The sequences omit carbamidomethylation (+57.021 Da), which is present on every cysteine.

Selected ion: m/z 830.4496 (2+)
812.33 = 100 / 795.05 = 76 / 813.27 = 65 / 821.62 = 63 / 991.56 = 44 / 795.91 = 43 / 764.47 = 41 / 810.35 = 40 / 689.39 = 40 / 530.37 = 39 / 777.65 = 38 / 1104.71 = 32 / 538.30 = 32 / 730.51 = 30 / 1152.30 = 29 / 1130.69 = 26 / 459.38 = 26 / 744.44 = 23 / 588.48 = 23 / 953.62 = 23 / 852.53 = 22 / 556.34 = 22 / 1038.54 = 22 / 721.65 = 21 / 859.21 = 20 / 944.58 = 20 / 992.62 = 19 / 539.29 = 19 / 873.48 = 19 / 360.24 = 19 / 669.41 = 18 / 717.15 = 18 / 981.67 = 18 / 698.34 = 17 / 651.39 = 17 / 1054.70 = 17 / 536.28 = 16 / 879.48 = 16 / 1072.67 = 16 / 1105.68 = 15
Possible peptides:
#1 LSEIILNINNSTSKN 90%
PTMs: none; Precursor error: +0.4 ppm; Intensity explained: 31%; From protein: SWI/SNF chromatin-remodeling complex subunit SWI1 (SWI1, P09547); Protein positions: 1207-1221; Taxon: Saccharomyces cerevisiae; Neutral mass: 1658.885 Da; Order not shown by the fragments: L1-S2, E3-I5, N7-I8, S11-N15
Peak identities:
  536.28 y5
  538.30 b5-H2O
  556.34 b5
  651.39 b6-H2O
  669.41 b6
  721.65 y13-H2O++
  730.51 y13++
  764.47 y7
  821.62 p-H2O++
  879.48 b8-NH3
  991.56 y9
  1104.71 y10
  1105.68 y10 iso1

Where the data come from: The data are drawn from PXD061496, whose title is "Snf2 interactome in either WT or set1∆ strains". The sample originates from Saccharomyces cerevisiae. Conditions of this sample: material: Snf2-GFP affinity purification; extract: GFP nanobody pull-down, in-gel trypsin digest. The digesting enzyme was trypsin. These spectra were measured on Orbitrap Fusion. Expect fragment mass errors of up to 0.5 m/z.